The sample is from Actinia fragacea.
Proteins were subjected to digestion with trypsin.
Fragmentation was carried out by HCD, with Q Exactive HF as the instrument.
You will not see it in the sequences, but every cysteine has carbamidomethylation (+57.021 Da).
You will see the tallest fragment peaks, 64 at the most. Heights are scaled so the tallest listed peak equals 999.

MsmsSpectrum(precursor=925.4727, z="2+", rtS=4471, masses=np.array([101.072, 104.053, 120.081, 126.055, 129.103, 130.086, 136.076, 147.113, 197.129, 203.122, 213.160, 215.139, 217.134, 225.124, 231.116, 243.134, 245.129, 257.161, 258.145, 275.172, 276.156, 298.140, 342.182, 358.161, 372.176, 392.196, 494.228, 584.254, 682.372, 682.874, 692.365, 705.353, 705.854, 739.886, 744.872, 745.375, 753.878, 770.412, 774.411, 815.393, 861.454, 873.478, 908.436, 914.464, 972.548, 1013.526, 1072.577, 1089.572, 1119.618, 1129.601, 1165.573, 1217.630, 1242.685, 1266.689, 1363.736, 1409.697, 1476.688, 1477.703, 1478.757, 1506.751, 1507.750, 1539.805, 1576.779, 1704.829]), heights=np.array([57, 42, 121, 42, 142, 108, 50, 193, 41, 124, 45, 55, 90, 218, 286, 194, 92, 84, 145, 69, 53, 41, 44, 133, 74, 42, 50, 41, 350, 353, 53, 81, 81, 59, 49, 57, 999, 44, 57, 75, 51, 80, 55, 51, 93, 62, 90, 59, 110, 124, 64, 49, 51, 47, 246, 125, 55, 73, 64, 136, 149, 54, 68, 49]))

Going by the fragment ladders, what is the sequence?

With m/z 925.4727 and charge 2+, the precursor has a neutral mass of 1848.931 Da.

y series, C-terminal residue first, counted from water plus a proton (19.018):
y1 147.113: +128.095 = K
y2 275.172: +128.059 = Q
y? 774.411: +499.239 = an unresolved gap
y? 873.478: +99.067 = V
y? 972.548: +99.070 = V
y? 1119.618: +147.070 = F
y? 1266.689: +147.071 = F
y? 1363.736: +97.047 = P
y? 1478.757: +115.021 = D
Delta mass, final y ion to intact peptide (MH+): 371.18 = an unresolved gap

b fragments, read from the N-terminus, starting with one proton (1.007):
b2 243.134: +242.127 = a mass that would fit E + L/I, or K + N
b3 372.176: +129.042 = E
b5 584.254: +212.078 = a mass that would fit D + P
b? 1476.688: +892.434 = an unresolved gap
The whole peptide (MH+ - H2O) lies 355.24 above the last b ion, matching an unresolved gap

Across the two ladders, b 1476.688 to the complement of y 774.411: 400.15 = an unresolved gap
Across the two ladders, b 1476.688 to the complement of y 275.172: 99.09 = V

Result: {242.127}EDPFFVV{400.15}VQK, incomplete where a mass is shown.

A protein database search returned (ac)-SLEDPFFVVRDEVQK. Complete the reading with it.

242.127: (ac)-SL, 242.127 by calculation
400.15: RDE, 400.171 by calculation
Peptide mass: 1848.926 Da (calculated).

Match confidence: confident
Peak identities: 147.113 [y1], 275.172 [y2], 774.411 [y6], 873.478 [y7], 972.548 [y8], 1119.618 [y9], 1266.689 [y10], 1363.736 [y11], 682.372 [y11(2+)], 1478.757 [y12], 739.886 [y12(2+)], 243.134 [b2], 372.176 [b3], 584.254 [b5], 1476.688 [b12], 129.103 [y1-H2O], 130.086 [y1-NH3], 257.161 [y2-H2O], 258.145 [y2-NH3], 225.124 [b2-H2O], 215.139 [a2], 358.161 [LED internal], 392.196 [PFF internal], 101.072 [imm Q], 120.081 [imm F], 682.874 [y11(2+) iso1], 1477.703 [b12 iso1]